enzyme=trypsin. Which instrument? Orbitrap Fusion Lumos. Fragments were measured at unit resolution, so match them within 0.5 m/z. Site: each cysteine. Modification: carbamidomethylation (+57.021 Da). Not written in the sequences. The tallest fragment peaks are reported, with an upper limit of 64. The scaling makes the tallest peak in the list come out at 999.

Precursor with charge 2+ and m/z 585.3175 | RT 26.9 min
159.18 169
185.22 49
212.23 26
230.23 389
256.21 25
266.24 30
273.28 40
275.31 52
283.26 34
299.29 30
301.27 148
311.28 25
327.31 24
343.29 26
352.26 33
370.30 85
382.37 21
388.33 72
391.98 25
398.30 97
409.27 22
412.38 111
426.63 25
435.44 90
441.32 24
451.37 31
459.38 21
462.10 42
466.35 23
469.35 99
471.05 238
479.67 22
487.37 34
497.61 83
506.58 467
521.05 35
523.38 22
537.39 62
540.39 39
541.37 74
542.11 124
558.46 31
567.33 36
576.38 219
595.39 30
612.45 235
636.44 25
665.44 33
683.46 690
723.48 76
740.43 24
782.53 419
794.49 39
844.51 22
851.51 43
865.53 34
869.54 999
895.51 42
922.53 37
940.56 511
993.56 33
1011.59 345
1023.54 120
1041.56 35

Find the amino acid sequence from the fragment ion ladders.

Given a precursor m/z of 585.3175 and a charge of 2+, the neutral mass equals 1168.620 Da.

Beginning at water plus a proton (19.018), read the y ions from the C-terminus:
y2 275.31: +256.29 = tentatively K/Q + K/Q
y3 412.38: +137.07 = H
y4 541.37: +128.99 = E
y5 612.45: +71.08 = A
y6 683.46: +71.01 = A
y7 782.53: +99.07 = V
y8 869.54: +87.01 = S
y9 940.56: +71.02 = A
y10 1011.59: +71.03 = A
Mass difference, last y ion to MH+: 158.04 = a gap consistent with A + S, or G + T

b series, read from the N-terminus, beginning at a proton (1.007):
b2 159.18: +158.17 = a gap consistent with A + S, or G + T
b3 230.23: +71.05 = A
b4 301.27: +71.04 = A
b5 388.33: +87.06 = S
b6 487.37: +99.04 = V
b7 558.46: +71.09 = A
b? 895.51: +337.05 = a stretch that the mass alone does not identify
b? 1023.54: +128.03 = K/Q
The gap from the last b ion to the whole peptide (MH+, less water) is 128.08, which corresponds to K/Q

So far the sequence reads <gap 158.17>AASVAAEH(K/Q)(K/Q), with masses in place of the unread parts.

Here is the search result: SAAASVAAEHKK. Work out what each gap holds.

SA weighs 158.069, for the gap of 158.17.
The peptide's calculated mass is 1168.620 Da.

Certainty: 99%
Peak identities: b2 = 159.18, b3-H2O = 212.23, b3 = 230.23, a4 = 273.28, y2 = 275.31, b4-H2O = 283.26, b4 = 301.27, b5-H2O = 370.30, b5 = 388.33, y3 = 412.38, y8^2+ = 435.44, a6 = 459.38, b6-H2O = 469.35, y9^2+ = 471.05, b6 = 487.37, y10-H2O^2+ = 497.61, y10^2+ = 506.58, y4-H2O = 523.38, b7-H2O = 540.39, y4 = 541.37, y11^2+ = 542.11, b7 = 558.46, parent-H2O^2+ = 576.38, y5-NH3 = 595.39, y5 = 612.45, y6-H2O = 665.44, y6 = 683.46, b9-H2O = 740.43, y7 = 782.53, y8-H2O = 851.51, y8 = 869.54, b10 = 895.51, y9-H2O = 922.53, y9 = 940.56, y10-H2O = 993.56, y10 = 1011.59, b11 = 1023.54